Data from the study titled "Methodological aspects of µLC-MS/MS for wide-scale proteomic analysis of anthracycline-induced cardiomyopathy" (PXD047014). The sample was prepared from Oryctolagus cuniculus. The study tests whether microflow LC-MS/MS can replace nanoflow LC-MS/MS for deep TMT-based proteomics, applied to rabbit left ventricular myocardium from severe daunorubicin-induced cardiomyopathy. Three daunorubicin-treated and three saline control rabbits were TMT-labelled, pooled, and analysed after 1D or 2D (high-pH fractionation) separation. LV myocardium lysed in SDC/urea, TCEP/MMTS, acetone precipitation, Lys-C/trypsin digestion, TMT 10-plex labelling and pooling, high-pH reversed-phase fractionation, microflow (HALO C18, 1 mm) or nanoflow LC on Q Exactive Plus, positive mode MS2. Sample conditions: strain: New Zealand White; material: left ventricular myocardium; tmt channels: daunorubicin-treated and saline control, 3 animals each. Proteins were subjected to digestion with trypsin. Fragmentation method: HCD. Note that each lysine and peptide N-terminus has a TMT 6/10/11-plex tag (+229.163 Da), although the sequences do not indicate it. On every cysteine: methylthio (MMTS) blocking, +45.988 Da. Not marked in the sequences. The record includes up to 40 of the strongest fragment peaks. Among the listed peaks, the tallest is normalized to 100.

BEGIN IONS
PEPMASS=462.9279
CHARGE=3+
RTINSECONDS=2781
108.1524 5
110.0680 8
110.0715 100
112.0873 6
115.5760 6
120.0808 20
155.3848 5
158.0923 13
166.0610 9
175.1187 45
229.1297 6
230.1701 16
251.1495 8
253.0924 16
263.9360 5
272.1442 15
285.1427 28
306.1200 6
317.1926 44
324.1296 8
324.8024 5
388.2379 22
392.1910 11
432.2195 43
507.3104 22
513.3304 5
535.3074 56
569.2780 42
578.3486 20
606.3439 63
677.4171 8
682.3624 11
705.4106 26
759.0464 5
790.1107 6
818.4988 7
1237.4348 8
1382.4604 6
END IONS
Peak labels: imm(H) (110.0715), imm(R-NH3) (112.0873), imm(F) (120.0808), y1-NH3 (158.0923), y1 (175.1187), y2-NH3 (229.1297), whole tag (230.1701), int(IH) (251.1495), int(HD) (253.0924), y5^2 (285.1427), y3 (317.1926), int(HDA) (324.1296), b2 (388.2379), y4 (432.2195), a3 (507.3104), b3 (535.3074), y5 (569.2780), a4 (578.3486), b4 (606.3439), a5 (677.4171), y6 (682.3624), b5 (705.4106), b6 (818.4988)
Matches:
* TGFAVIHDAAR, very strong
Mods: only the fixed ones
Error: +0.0 ppm
Explained intensity: 86%
Backbone bonds with an ion: 8 of 10
Protein match: Cyclin-dependent kinase 4 inhibitor C (CDKN2C, G1SV15)
Location: 69-79
Organism: Oryctolagus cuniculus
Measured neutral mass: 1385.762 Da
Order taken from the database: T1-G2